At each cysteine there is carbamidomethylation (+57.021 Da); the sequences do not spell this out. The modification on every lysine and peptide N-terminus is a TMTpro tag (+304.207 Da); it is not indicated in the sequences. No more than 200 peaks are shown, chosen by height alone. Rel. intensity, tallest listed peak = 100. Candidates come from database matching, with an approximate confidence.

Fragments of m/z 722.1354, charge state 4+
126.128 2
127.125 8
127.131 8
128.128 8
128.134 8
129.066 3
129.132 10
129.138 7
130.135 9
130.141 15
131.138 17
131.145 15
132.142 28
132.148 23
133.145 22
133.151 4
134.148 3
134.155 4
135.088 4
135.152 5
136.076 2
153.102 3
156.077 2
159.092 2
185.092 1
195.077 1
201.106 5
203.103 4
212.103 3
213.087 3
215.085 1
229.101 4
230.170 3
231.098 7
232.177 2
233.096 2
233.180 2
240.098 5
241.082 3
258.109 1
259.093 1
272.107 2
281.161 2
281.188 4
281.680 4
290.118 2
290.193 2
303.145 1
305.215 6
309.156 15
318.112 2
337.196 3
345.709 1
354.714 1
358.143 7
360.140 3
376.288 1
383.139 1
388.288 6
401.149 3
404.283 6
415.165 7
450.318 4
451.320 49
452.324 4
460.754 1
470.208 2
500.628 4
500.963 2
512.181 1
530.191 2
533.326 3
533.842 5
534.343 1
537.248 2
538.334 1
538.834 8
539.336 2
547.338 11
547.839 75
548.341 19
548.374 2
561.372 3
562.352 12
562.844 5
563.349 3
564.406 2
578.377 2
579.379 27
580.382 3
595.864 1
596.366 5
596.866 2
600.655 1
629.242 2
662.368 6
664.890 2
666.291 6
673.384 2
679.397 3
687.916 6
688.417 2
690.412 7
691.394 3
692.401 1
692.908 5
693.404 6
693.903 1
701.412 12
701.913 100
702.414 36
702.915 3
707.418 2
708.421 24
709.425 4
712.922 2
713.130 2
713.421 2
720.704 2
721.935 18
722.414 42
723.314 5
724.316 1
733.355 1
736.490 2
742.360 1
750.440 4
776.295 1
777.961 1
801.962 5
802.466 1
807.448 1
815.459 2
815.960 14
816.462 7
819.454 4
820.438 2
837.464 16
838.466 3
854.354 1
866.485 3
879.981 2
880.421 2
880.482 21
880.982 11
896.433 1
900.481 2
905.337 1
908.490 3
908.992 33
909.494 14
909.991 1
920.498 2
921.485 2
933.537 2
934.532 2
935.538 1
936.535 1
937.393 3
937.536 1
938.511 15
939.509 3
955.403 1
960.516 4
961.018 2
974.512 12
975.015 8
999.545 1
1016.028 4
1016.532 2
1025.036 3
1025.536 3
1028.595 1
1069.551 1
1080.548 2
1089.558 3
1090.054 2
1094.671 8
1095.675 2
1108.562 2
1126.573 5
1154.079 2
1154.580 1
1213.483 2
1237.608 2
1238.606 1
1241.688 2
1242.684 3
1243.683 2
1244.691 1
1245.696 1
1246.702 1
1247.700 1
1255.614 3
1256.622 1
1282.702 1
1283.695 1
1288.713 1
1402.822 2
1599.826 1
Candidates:
1. VEEKPPNPMEGMTEEQK (prob. 99%)
PTMs: only the fixed ones
Calculated monoisotopic mass: 2884.5132 Da
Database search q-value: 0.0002
Species: Mus musculus
Peak assignments:
126.128  tag reporter
127.125  tag reporter
127.131  tag reporter
128.128  tag reporter
128.134  tag reporter
129.132  tag reporter
129.138  tag reporter
130.135  tag reporter
130.141  tag reporter
131.138  tag reporter
131.145  tag reporter
132.142  tag reporter
132.148  tag reporter
133.145  tag reporter
133.151  tag reporter
134.148  tag reporter
134.155  tag reporter
135.152  tag reporter
201.106  int. PM-CO
203.103  int. TE-CO
212.103  int. PN
213.087  int. TE-H2O
215.085  int. MT-H2O
229.101  int. PM
231.098  int. TE
233.096  int. MT
240.098  int. EQ-H2O
241.082  int. EE-H2O
258.109  int. EQ
259.093  int. EE
272.107  int. GMT-H2O
281.680  y2-NH3++
290.118  int. GMT
290.193  y2++
305.215  cleaved tag
309.156  int. PPN
318.112  int. MEG
345.709  y3-H2O++
354.714  y3++
358.143  int. PME
360.140  int. TEE
376.288  a1
404.283  b1
415.165  int. PMEG
451.320  y1
452.324  y1 isotope
460.754  y5-H2O++
533.326  b2
537.248  int. PPNPM
538.834  b4-H2O++
539.336  b4-H2O++ isotope
547.839  b4++
548.341  b4++ isotope
561.372  y2-H2O
562.352  y2-NH3
579.379  y2
580.382  y2 isotope
596.366  b5++
596.866  b5++ isotope
662.368  b3
666.291  int. PPNPME
690.412  y3-H2O
691.394  y3-NH3
692.401  y3-NH3 isotope
692.908  b7-H2O++
693.404  b7-NH3++
693.903  b7-NH3++ isotope
701.913  b7++
702.414  b7++ isotope
702.915  b7++ 2nd isotope
708.421  y3
709.425  y3 isotope
733.355  y10-H2O++
742.360  y10++
750.440  b8++
807.448  b9-NH3++
815.960  b9++
816.462  b9++ isotope
819.454  y4-H2O
820.438  y4-NH3
837.464  y4
838.466  y4 isotope
880.482  b10++
880.982  b10++ isotope
896.433  y13++
900.481  b11-NH3++
908.992  b11++
909.494  b11++ isotope
909.991  b11++ 2nd isotope
920.498  y5-H2O
921.485  y5-NH3
938.511  y5
939.509  y5 isotope
974.512  b12++
975.015  b12++ isotope
1016.028  b13-H2O++
1016.532  b13-H2O++ isotope
1025.036  b13++
1025.536  b13++ isotope
1069.551  y6
1080.548  b14-H2O++
1089.558  b14++
1090.054  b14++ isotope
1094.671  b4
1095.675  b4 isotope
1108.562  y7-H2O
1126.573  y7
1154.079  b15++
1154.580  b15++ isotope
1237.608  y8-H2O
1238.606  y8-H2O isotope
1255.614  y8
1256.622  y8 isotope
1402.822  b7

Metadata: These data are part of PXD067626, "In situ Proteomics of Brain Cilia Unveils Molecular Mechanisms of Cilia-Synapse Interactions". The sample was obtained from Mus musculus. Conditions of this sample: extract: streptavidin-enriched biotinylated proteins; fraction: fraction 5. Protease used: trypsin. Fragmentation used: HCD.